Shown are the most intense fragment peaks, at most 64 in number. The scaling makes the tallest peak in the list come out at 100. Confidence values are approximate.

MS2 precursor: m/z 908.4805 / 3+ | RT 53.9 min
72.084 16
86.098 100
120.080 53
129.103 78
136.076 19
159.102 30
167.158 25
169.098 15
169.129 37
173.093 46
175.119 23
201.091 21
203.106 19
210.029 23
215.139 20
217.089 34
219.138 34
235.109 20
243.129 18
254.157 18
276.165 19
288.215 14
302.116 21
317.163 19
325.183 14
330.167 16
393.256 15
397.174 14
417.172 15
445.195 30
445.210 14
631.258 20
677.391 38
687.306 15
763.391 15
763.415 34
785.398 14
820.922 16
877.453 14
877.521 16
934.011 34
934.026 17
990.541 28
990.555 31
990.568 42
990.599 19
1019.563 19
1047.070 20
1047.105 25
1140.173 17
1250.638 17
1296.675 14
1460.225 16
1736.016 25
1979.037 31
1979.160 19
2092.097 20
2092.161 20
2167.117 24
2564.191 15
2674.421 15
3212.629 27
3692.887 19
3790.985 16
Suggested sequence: TDLDWILLLDGDERLSPGLLAELR
P(correct): 90%
Mods: none
Molecular formula: C122H199N31O39
Error: -12.6 ppm
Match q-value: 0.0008
Order not fixed by the main ion series: T1-L3, G11-D12, E13-L23
Peak labels:
72.084 16 unassigned
86.098 100 imm. L/I
120.080 53 unassigned
129.103 78 unassigned
136.076 19 unassigned
159.102 30 unassigned
167.158 25 unassigned
169.098 15 unassigned
169.129 37 unassigned
173.093 46 unassigned
175.119 23 y1+
201.091 21 unassigned
203.106 19 unassigned
210.029 23 unassigned
215.139 20 unassigned
217.089 34 unassigned
219.138 34 unassigned
235.109 20 unassigned
243.129 18 unassigned
254.157 18 unassigned
276.165 19 unassigned
288.215 14 unassigned
302.116 21 unassigned
317.163 19 unassigned
325.183 14 unassigned
330.167 16 b3+
393.256 15 unassigned
397.174 14 unassigned
417.172 15 unassigned
445.195 30 b4+
445.210 14 unassigned
631.258 20 unassigned
677.391 38 y12++
687.306 15 unassigned
763.391 15 unassigned
763.415 34 y14++
785.398 14 unassigned
820.922 16 y15++
877.453 14 unassigned
877.521 16 unassigned
934.011 34 y17++
934.026 17 unassigned
990.541 28 unassigned
990.555 31 y18++
990.568 42 unassigned
990.599 19 unassigned
1019.563 19 unassigned
1047.070 20 unassigned
1047.105 25 y19++
1140.173 17 unassigned
1250.638 17 unassigned
1296.675 14 unassigned
1460.225 16 unassigned
1736.016 25 unassigned
1979.037 31 unassigned
1979.160 19 unassigned
2092.097 20 unassigned
2092.161 20 unassigned
2167.117 24 unassigned
2564.191 15 unassigned
2674.421 15 unassigned
3212.629 27 unassigned
3692.887 19 unassigned
3790.985 16 unassigned

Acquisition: This sample is of Streptomyces globisporus origin. Streptomyces isolates from the rhizosphere of wild medicinal plants are screened for novel bioactive compounds, with shotgun proteomics used to support discovery and characterization. Isolates were grown in ISP-4 broth for three days and their intracellular proteins were profiled. Enzyme: trypsin. The mass spectrometer used for acquisition was TripleTOF 5600.